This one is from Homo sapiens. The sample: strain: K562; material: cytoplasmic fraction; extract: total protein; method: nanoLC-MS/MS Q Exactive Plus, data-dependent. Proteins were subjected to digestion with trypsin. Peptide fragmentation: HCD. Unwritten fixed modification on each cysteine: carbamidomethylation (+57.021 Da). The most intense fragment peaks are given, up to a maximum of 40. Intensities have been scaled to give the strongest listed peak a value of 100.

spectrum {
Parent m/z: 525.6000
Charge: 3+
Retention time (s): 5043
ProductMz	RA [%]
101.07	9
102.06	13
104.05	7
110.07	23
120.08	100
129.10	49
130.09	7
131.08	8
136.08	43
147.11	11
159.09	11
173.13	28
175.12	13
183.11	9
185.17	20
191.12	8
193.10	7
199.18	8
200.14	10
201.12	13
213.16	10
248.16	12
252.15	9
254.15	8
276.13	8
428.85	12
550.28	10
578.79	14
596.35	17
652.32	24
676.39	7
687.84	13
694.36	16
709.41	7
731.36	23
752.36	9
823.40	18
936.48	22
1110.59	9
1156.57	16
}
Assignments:
ion	m/z
imm. F	120.08
y1-H2O	129.10
imm. Y	136.08
a2	173.13
y11²⁺	652.32
y13²⁺	731.36
y8	936.48
y7	823.40
y10	1156.57
y6	694.36
y10²⁺	578.79
y12²⁺	687.84
b2	201.12
imm. E	102.06
y2	248.16
y1	147.11
y9²⁺	550.28
internal-AK	200.14
b2-H2O	183.11
b3-H2O	254.15
internal-AFG	276.13
y1-NH3	130.09
Best hit: ISAFGYLECSAKTK
How sure: 99%
Mass error: -1.8 ppm
Stretches of unproven order: C9-K12